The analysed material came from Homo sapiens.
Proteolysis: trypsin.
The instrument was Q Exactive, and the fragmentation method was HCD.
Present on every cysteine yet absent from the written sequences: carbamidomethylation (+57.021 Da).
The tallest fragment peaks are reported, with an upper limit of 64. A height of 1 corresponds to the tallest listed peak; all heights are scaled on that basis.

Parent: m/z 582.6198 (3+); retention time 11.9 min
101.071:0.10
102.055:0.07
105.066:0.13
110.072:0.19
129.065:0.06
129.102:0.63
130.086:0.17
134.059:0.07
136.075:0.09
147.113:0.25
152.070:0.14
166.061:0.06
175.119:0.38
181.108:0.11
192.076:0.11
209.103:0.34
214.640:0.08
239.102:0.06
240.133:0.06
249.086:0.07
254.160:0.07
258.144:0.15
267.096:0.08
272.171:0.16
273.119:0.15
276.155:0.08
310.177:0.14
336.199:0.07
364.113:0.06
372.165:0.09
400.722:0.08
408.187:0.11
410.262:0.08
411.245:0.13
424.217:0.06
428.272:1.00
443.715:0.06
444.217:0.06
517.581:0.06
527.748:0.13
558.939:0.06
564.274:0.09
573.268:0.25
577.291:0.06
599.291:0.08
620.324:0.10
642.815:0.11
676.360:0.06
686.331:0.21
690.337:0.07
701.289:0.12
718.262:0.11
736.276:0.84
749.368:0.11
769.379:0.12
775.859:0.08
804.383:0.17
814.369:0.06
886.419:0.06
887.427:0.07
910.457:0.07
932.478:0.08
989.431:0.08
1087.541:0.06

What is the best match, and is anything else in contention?
AHYEAEIKNSQEAQK (secure)

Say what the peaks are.
immonium Q	101.071
immonium E	102.055
immonium H	110.072
y1-H2O	129.102
y1-NH3	130.086
immonium Y	136.075
y1	147.113
a2	181.108
b2	209.103
y2-NH3	258.144
b3	372.165
y14(3+)	558.939
y6	690.337
b6	701.289
y13(2+)	769.379
y7	804.383
b7	814.369
y8	932.478